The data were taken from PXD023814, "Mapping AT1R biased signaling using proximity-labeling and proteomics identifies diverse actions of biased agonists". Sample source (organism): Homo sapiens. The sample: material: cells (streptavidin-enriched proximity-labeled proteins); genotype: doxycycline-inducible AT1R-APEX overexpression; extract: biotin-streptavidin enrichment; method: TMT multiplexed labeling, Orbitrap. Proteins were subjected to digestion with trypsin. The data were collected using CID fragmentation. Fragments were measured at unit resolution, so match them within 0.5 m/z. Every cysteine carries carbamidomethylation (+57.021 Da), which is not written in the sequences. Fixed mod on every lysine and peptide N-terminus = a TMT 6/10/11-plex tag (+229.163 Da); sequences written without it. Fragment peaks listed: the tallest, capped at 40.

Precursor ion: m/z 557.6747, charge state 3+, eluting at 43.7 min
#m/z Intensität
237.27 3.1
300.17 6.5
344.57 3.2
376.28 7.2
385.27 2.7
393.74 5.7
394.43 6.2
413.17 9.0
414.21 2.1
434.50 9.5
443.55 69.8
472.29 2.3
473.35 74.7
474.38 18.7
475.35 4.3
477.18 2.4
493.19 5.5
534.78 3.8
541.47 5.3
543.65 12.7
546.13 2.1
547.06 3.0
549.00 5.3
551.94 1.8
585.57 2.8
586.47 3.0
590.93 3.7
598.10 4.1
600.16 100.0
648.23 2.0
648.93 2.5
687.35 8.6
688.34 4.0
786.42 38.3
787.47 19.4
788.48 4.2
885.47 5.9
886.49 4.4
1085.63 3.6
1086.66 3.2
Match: SASLVVPSDIPK
Confidence in the match: 99%
Calculated mass: 1670.0020 Da | Mass error: +0.2 ppm | Cleavages seen: 5 of 11 | Protein match: Protein furry homolog-like (FRYL, O94915) | Location: 2253-2264 | Stretches of unproven order: S1-V5, P7-D9
Labelled peaks: 237.27 (y(2)++), 376.28 (y(1)), 393.74 (b(6)++), 434.50 (y(6)-H2O++), 443.55 (y(6)++), 473.35 (y(2)), 474.38 (y(2) iso1), 543.65 (b(9)++), 586.47 (y(3)), 600.16 (b(10)++), 687.35 (b(5)), 688.34 (b(5) iso1), 786.42 (b(6)), 787.47 (b(6) iso1), 885.47 (y(6)), 1085.63 (b(9))